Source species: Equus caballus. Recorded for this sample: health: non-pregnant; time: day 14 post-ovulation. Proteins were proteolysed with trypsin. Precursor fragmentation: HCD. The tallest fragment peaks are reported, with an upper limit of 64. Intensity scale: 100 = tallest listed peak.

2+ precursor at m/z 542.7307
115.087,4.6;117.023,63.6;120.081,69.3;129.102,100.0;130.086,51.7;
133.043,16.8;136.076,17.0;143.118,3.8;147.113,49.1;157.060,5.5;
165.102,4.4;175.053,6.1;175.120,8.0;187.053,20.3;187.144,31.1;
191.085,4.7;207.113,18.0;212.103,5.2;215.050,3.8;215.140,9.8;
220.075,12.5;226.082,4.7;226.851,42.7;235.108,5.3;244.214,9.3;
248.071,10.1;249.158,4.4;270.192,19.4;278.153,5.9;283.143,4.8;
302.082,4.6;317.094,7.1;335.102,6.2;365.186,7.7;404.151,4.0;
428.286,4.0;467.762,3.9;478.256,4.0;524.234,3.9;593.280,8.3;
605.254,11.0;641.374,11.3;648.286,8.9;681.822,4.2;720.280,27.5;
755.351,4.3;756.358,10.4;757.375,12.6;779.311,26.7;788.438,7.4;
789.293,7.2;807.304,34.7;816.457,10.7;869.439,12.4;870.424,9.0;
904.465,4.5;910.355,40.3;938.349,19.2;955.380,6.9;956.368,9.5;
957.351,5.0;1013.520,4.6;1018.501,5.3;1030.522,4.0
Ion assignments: y1 +K = 147.113 | y2 +M = 278.153 | y3 +S = 365.186 | y7 = 870.424 | b2 +C[Pyro-carbamidomethyl]A = 215.050 | b3 +S = 302.082 | b5 +FR = 605.254 | b6 +D = 720.280 | b7 +S = 807.304 | b7^2 = 404.151 | b8 +M = 938.349 | y1-18 = 129.102 | y1-17 = 130.086 | b7-18 = 789.293 | a2 = 187.053 | a7 = 779.311 | a8 = 910.355 | imm F = 120.081
Candidate: C[Pyro-carbamidomethyl]ASFRDSMK - 70% or something else - 30%
Neutral mass: 1083.447 Da